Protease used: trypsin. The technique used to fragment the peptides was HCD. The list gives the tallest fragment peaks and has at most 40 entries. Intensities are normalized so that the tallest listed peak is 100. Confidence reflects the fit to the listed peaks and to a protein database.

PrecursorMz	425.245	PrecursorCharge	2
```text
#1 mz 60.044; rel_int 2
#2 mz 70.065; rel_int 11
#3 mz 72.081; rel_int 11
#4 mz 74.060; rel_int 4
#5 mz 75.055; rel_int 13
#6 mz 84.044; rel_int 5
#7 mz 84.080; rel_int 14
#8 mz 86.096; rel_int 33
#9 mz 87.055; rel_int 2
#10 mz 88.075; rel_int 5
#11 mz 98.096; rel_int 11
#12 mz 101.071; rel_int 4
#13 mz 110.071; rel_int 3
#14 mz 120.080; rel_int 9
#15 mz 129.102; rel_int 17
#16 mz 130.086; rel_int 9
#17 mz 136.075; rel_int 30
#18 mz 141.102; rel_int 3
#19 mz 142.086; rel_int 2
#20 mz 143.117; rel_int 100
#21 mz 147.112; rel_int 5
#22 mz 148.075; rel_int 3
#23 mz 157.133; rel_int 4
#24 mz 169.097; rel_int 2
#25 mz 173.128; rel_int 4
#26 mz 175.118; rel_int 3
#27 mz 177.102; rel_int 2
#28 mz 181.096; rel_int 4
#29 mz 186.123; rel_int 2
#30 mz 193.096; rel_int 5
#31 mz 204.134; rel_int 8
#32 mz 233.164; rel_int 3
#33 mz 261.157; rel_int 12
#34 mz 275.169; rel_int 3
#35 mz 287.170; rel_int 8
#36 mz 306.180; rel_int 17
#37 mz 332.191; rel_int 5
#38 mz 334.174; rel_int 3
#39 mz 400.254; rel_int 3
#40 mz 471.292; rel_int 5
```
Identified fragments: y1 147.112; y2 275.169; y3 332.191; y1-H2O 129.102; y1-NH3 130.086; S immonium 60.044; Q-NH3 immonium 84.044; K-NH3 immonium 84.080; L/I immonium 86.096; Q immonium 101.071; F immonium 120.080
Sequences that fit:
#1 (cam)-SLFLGQK - 40%
#2 other - 60%
Neutral mass: 848.475 Da